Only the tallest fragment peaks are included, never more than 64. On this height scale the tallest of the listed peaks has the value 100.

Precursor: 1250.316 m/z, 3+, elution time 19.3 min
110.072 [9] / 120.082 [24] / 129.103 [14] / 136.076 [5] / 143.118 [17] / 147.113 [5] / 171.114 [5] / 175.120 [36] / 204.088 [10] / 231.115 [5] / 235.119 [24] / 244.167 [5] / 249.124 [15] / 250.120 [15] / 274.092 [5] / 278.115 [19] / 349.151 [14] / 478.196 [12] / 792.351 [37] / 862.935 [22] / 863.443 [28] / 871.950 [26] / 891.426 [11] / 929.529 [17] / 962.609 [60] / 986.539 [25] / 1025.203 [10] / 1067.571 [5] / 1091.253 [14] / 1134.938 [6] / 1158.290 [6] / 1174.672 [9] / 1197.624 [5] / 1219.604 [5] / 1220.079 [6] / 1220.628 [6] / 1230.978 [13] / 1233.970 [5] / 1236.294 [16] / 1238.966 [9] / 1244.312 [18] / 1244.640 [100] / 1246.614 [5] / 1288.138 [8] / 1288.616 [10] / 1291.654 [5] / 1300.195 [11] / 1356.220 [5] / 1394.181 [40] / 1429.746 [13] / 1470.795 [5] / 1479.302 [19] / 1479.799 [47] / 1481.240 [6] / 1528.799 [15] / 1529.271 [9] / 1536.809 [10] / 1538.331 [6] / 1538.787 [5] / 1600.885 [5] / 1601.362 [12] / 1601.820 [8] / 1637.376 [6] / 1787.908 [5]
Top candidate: NYAEAKDVFLGMFLYEYARRHPDYSVVLLLR (confidence 0.90)
Modifications: none
Molecular formula: C175H262N44O46S
Monoisotopic mass: 3747.9236 Da
Bond coverage: 13 of 30
Protein match: Albumin (ALB, P02768)
Order taken from the database: N1-Y2, L10-E16, Y17-R20, P22-D23, Y24-L30
Marked peaks:
- imm(H), 110.072
- imm(F), 120.082
- imm(Y), 136.076
- internal-LG-CO, 143.118
- internal-LG, 171.114
- y(1), 175.120
- internal-HP, 235.119
- a(2), 250.120
- b(2), 278.115
- b(3), 349.151
- b(4), 478.196
- b(7), 792.351
- b(8), 891.426
- y(15)++, 929.529
- y(8), 962.609
- y(10), 1174.672
- b(20)++, 1219.604
- prec-H2O+++, 1244.312
- prec-NH3+++, 1244.640
- b(21)++, 1288.138
- y(22)++, 1356.220
- b(23)++, 1394.181
- y(23)++, 1429.746
- y(24)-NH3++, 1470.795
- y(24)++, 1479.302
- y(24)++ isotope, 1479.799
- y(25)++, 1536.809
- y(26)++, 1600.885
- b(30)++, 1787.908

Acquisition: Taxonomy: Homo sapiens. The peptides result from digestion with trypsin. Fragmentation technique: HCD.